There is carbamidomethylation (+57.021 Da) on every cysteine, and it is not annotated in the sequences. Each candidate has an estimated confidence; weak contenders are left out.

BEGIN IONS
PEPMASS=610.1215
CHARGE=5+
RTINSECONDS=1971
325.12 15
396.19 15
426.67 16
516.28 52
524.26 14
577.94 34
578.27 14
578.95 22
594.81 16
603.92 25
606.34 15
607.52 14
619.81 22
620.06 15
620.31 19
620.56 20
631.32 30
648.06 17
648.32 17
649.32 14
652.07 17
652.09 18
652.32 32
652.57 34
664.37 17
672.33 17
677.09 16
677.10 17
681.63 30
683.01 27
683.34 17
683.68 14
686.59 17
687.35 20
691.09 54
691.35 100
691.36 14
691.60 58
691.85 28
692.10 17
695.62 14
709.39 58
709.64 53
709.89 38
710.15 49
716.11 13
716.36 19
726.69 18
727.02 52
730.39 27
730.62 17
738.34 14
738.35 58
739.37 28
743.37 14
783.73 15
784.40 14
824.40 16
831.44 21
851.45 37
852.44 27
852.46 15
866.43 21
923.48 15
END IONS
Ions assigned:
- 516.28: y5
- 631.32: y6 +D
- 730.39: y7 +V
- 831.44: y8 +T
- 866.43: y16^2
- 325.12: b4-H2O
- 738.35: b8-H2O
- 851.45: b9-H2O
- 727.02: b14^2 or y20^3
- 739.37: b8-H2O+i
Peptide matches:
- EGVGVEKGLMTTIHAYTATQKTVDGPSKK | 0.90
Formula: C132H220N36O44S
Calculated mass: 3045.5805 Da
Matched intensity: 21%
Protein match: Glyceraldehyde-3-phosphate dehydrogenase (gapC, Q43311)
Residues whose order the peaks leave open: E1-I13, H14-K21, G25-K29

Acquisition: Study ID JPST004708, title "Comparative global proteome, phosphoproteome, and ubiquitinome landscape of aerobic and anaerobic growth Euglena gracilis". Organism(s): Euglena gracilis. Sample details: strain: NIES-48; material: cells; treatment: aerobic; medium: nitrogen-free modified Cramer-Myers medium pH 3.5; extract: K-epsilon-GG ubiquitin remnant peptide enrichment; method: timsTOF HT, 60 min gradient, DDA. Protein digestion was performed with trypsin. MS2 resolution: low (0.5 m/z tolerance).